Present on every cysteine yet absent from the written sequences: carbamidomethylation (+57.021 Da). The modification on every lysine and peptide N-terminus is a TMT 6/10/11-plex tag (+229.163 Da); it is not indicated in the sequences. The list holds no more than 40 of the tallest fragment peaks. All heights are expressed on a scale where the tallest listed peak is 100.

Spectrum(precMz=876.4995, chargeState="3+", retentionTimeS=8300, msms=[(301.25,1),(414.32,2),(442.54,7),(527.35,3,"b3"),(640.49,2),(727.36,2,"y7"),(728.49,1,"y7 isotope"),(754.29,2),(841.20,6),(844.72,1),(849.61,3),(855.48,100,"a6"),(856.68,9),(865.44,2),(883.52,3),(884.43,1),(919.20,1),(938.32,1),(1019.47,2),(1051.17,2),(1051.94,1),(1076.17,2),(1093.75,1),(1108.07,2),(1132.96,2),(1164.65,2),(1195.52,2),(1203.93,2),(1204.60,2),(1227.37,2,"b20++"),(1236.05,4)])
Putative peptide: ALIINEPLIFEM(+15.99)DRPGLTALR, 90%
Intensity explained: 63%
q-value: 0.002
Precursor neutral mass: 2626.477 Da

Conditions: Source species: Paratrimastix pyriformis. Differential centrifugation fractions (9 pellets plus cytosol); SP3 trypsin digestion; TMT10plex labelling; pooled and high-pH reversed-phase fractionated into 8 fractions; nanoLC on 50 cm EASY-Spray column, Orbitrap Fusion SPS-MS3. Recorded for this sample: material: cells; tmt channels: differential centrifugation subcellular fractions (LOPIT). Digested with trypsin. Run on Orbitrap Fusion, fragmented with CID. Fragments were measured at unit resolution, so match them within 0.5 m/z.